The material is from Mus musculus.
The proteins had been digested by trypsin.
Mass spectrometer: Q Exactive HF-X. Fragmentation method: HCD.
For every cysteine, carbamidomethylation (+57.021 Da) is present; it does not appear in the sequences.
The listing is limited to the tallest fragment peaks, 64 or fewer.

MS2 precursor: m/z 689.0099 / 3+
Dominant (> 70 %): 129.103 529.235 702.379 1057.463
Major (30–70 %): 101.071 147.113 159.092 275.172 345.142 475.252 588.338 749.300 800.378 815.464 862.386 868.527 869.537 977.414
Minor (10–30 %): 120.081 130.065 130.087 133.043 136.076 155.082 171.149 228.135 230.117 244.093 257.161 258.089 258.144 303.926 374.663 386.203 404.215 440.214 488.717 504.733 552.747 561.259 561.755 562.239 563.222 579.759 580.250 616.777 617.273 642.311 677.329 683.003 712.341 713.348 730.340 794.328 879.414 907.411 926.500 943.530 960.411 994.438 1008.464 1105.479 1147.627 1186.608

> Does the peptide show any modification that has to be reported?
Nope.

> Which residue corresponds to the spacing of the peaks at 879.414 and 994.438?
The gap comes to 115.024. The residue that fits is aspartate (D), residue mass 115.027.

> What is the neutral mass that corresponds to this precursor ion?
2064.008 Da, which is the difference m/z − 1.00728 multiplied by 3.

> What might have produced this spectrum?
QAQDHWLDQQLNIAEQK (99%)

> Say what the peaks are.
101.071: a1, 129.103: y1-H2O, 130.087: y1-NH3, 147.113: y1, 159.092: imm. W, 228.135: internal-LN, 244.093: internal-QD, 257.161: y2-H2O, 258.144: y2-NH3, 275.172: y2, 374.663: b6-H2O(2+), 386.203: y3-H2O, 404.215: y3, 440.214: b7(2+), 475.252: y4, 488.717: b8-H2O(2+), 552.747: b9-H2O(2+), 561.755: b9(2+), 562.239: b5-H2O, 563.222: b5-NH3, 580.250: b5, 588.338: y5, 616.777: b10-H2O(2+), 617.273: b10-NH3(2+), 683.003: precursor-H2O(3+), 702.379: y6, 730.340: b12-H2O(2+), 749.300: b6-NH3, 815.464: y7, 862.386: b7-NH3, 879.414: b7, 926.500: y8-NH3, 943.530: y8, 977.414: b8-NH3, 994.438: b8, 1105.479: b9-NH3, 1186.608: y10
Probably mixed in: GDKWFCITPCSAGYSTSK, charge 3, m/z 688.98; its peaks: 642.311: y6, 713.348: y7, 794.328: b6, 800.378: y8, 907.411: b7, 960.411: y9, 1008.464: b8, 1057.463: y10